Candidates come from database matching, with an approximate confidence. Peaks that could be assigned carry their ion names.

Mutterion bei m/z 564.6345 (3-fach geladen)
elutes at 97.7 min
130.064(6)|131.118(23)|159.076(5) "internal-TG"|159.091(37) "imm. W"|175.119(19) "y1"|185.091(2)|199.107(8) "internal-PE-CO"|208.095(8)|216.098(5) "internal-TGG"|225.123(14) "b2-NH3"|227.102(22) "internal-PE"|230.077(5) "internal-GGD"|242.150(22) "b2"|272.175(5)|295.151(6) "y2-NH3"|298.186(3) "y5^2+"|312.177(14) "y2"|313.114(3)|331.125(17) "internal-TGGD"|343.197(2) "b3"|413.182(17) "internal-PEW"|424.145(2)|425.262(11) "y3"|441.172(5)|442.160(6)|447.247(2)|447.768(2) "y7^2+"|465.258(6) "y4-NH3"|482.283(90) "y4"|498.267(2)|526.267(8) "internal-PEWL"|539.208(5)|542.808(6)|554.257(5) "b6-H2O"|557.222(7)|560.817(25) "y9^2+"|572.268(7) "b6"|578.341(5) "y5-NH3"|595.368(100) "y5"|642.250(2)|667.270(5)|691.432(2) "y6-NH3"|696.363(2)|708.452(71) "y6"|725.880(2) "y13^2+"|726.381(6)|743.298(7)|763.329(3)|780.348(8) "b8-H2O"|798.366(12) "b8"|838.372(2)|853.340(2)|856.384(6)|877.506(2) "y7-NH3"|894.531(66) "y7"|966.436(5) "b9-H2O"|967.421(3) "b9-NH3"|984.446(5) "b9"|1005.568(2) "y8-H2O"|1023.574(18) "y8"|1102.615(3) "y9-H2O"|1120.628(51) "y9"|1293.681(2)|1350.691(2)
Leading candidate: LQTGGDPEWLLGLHR [almost certain, 99%]
PTMs: none | Monoisotopic mass: 1690.8791 Da | Matched intensity: 86% | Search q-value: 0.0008 | Protein match: Sestrin-2 (SESN2, P58004) | Residues: 137-151 | Protein's organism: Homo sapiens | Measured neutral mass: 1690.882 Da | Residues the ladder does not order: L1-Q2, G4-D6

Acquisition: The analysed material came from Homo sapiens. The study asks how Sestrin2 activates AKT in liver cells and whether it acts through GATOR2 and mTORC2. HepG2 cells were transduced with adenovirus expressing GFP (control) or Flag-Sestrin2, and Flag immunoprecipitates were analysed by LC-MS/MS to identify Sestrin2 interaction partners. Experimental condition: strain: HepG2; material: cell lysate; extract: anti-Flag pull-down; time: 24 h after adenovirus. Enzyme used for proteolysis: trypsin. Spectra were acquired by HCD fragmentation; the instrument was Orbitrap Fusion.